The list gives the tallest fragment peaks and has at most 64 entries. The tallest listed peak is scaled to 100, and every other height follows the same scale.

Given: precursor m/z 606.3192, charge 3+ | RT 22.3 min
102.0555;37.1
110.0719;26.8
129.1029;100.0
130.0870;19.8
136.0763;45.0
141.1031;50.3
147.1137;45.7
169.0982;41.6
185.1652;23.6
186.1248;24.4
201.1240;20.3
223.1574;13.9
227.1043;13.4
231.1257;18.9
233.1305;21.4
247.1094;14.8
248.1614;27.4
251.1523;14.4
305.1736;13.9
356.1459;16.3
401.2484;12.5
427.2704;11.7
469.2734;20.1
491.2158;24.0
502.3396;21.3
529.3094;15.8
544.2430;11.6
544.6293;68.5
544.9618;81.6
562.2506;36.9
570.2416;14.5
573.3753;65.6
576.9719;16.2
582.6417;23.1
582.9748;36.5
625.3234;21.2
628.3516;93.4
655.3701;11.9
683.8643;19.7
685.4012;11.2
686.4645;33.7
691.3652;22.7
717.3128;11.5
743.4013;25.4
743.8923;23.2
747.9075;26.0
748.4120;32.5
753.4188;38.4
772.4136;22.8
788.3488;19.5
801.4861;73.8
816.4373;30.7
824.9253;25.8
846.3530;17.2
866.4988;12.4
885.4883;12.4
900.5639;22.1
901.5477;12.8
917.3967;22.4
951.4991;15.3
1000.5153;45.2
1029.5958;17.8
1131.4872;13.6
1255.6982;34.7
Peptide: APYTEPEEVDIANKIK (prob. 99%)
PTMs: none; Calculated monoisotopic mass: 1815.9254 Da; Precursor error: +5.7 ppm; Protein: CoB--CoM heterodisulfide reductase 1 iron-sulfur subunit A (DEACI_0457, A0A8S0W1S7); Protein positions: 186-201; Taxon: Acididesulfobacillus acetoxydans; Observed mass: 1815.936 Da; Order not fixed by the main ion series: T4-E5, P6-E7, N13-I15
Assignments:
102.0555;37.1 Imm-E
110.0719;26.8 ?
129.1029;100.0 y1-H2O
130.0870;19.8 y1-NH3
136.0763;45.0 Imm-Y
141.1031;50.3 a2
147.1137;45.7 y1
169.0982;41.6 b2
185.1652;23.6 ?
186.1248;24.4 ?
201.1240;20.3 ?
223.1574;13.9 ?
227.1043;13.4 internal EP
231.1257;18.9 ?
233.1305;21.4 ?
247.1094;14.8 ?
248.1614;27.4 ?
251.1523;14.4 ?
305.1736;13.9 ?
356.1459;16.3 internal EPE
401.2484;12.5 y7^2
427.2704;11.7 internal IANK
469.2734;20.1 ?
491.2158;24.0 internal PYTE
502.3396;21.3 y4
529.3094;15.8 ?
544.2430;11.6 b5-H2O
544.6293;68.5 ?
544.9618;81.6 ?
562.2506;36.9 b5
570.2416;14.5 internal PEEVD
573.3753;65.6 y5
576.9719;16.2 ?
582.6417;23.1 y15^3
582.9748;36.5 y15^3 isotope
625.3234;21.2 ?
628.3516;93.4 y11^2
655.3701;11.9 ?
683.8643;19.7 y12-H2O^2
685.4012;11.2 ?
686.4645;33.7 y6
691.3652;22.7 ?
717.3128;11.5 internal PYTEPE
743.4013;25.4 y13^2
743.8923;23.2 ?
747.9075;26.0 ?
748.4120;32.5 ?
753.4188;38.4 ?
772.4136;22.8 ?
788.3488;19.5 b7
801.4861;73.8 y7
816.4373;30.7 ?
824.9253;25.8 y14^2
846.3530;17.2 ?
866.4988;12.4 ?
885.4883;12.4 ?
900.5639;22.1 y8
901.5477;12.8 ?
917.3967;22.4 b8
951.4991;15.3 ?
1000.5153;45.2 ?
1029.5958;17.8 y9
1131.4872;13.6 b10
1255.6982;34.7 y11
Apparently also in the isolation window: GKHIEVTDALKDYVTK, charge 3, m/z 606.34; its peaks: 186.1248 is b2, 248.1614 is y2, 625.3234 is y5, 753.4188 is y6, 866.4988 is y7, 951.4991 is b9

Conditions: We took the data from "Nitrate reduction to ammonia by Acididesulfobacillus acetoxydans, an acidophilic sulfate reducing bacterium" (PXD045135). Organism(s): Acididesulfobacillus acetoxydans. The sample: strain: DSM 29876; material: cells; medium: anoxic basal medium with glycerol and yeast extract; time: mid-exponential phase; treatment: sulfate as electron acceptor (20 mM sulfate). The proteins underwent trypsin digestion. Note that the data were acquired on Orbitrap Exploris 480 with HCD fragmentation.